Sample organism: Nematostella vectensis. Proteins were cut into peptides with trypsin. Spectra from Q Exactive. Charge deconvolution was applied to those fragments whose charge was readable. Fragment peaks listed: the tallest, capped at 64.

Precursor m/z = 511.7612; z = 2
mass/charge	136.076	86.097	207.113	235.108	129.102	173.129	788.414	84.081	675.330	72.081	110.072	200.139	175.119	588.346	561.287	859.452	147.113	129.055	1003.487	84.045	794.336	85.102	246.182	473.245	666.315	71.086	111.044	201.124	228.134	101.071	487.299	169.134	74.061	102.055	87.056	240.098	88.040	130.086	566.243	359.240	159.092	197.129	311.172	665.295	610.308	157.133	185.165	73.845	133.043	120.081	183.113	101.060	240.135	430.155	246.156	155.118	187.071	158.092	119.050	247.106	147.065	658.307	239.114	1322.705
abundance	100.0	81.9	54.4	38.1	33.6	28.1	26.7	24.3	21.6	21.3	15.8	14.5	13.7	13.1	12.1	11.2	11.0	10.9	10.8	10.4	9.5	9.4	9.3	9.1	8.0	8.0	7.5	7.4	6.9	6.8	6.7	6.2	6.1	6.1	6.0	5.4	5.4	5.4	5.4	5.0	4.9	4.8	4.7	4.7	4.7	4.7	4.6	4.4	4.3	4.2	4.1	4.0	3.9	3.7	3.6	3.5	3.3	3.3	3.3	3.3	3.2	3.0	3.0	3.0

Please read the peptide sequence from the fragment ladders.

Precursor m/z 511.7612 at 2+ works out to 1021.508 Da neutral mass.

y ions read from the C-terminal end; the starting point is water plus a proton (19.018):
y1 147.113: +128.095 = K
y2 246.182: +99.069 = V
y? 561.287: +315.105 = perhaps E + W (order unknown)
y? 675.330: +114.043 = N
y? 788.414: +113.084 = L/I
y? 859.452: +71.038 = A
Gap between the last y ion and the whole peptide (MH+): 163.06 = Y

Reading, N- to C-terminus: YALN<gap 315.105>VK (unresolved stretches are given as masses). Mass does not tell L from I, so L stands for either.

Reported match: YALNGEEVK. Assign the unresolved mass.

315.105 Da is GEE, whose residues add up to 315.107.
Its calculated mass is 1021.508 Da, and the precursor gives 1021.508.

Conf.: near certain, 99%
Peak labels:
72.08  immonium V
84.05  immonium E-H2O
84.08  immonium K-NH3
86.10  immonium L/I
87.06  immonium N
102.06  immonium E
129.10  y1-H2O
130.09  y1-NH3
136.08  immonium Y
147.11  y1
187.07  internal GE
200.14  internal LN-CO
207.11  a2
228.13  internal LN
235.11  b2
246.18  y2
430.16  internal NGEE
561.29  y5
658.31  y6-NH3
675.33  y6
788.41  y7
859.45  y8